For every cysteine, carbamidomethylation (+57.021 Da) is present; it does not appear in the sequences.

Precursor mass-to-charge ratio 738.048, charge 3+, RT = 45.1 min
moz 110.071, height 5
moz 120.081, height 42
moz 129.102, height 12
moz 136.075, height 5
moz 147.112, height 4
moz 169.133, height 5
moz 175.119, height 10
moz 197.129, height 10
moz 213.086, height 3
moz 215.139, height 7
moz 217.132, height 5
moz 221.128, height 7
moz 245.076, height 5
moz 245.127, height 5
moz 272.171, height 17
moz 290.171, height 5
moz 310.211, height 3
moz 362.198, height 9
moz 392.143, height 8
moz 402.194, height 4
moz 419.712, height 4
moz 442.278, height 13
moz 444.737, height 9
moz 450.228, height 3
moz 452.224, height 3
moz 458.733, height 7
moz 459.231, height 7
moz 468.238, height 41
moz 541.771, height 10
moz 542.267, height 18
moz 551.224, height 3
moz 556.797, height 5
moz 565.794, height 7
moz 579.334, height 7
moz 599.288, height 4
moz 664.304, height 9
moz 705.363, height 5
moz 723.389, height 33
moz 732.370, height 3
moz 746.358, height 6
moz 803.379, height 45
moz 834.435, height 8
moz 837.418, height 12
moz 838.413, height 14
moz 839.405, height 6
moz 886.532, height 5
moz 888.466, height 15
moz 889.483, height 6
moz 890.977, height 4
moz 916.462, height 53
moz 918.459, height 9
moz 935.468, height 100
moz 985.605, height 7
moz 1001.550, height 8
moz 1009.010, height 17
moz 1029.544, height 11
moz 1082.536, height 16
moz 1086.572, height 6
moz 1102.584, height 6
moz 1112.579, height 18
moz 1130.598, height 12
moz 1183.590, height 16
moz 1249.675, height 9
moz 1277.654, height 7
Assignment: NGRVDGFGLLTFPDGSHGIPR (99%)
Modified residues: none | Elemental formula: C98H150N30O29 | Monoisotopic mass: 2211.1185 Da | Bonds covered: 14 of 20 | Observed mass: 2211.122 Da | Order not shown by the fragments: N1-D5, G15-S16, G18-I19
Explained peaks: 175.12 is y1, 272.17 is y2, 442.28 is y4, 579.33 is y5, 290.17 is y5²⁺, 723.39 is y7, 362.20 is y7²⁺, 838.41 is y8, 419.71 is y8²⁺, 935.47 is y9, 468.24 is y9²⁺, 1082.54 is y10, 541.77 is y10²⁺, 1183.59 is y11, 542.27 is b5, 599.29 is b6, 746.36 is b7, 803.38 is b8, 402.19 is b8²⁺, 916.46 is b9, 458.73 is b9²⁺, 1029.54 is b10, 1130.60 is b11, 1277.65 is b12, 459.23 is y9-H2O²⁺, 1112.58 is b11-H2O, 556.80 is b11-H2O²⁺, 888.47 is a9, 1001.55 is a10, 1249.68 is a12, 732.37 is parent-NH3³⁺, 197.13 is int(LT-H2O), 213.09 is int(PD), 215.14 is int(LT), 217.13 is int(FP-CO), 245.13 is int(FP), 551.22 is int(PDGSHG), 110.07 is imm(H), 120.08 is imm(F)

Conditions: Recorded for this sample: run type: standard. For these spectra the fragmentation method was HCD. Sample: chemically synthesised peptides.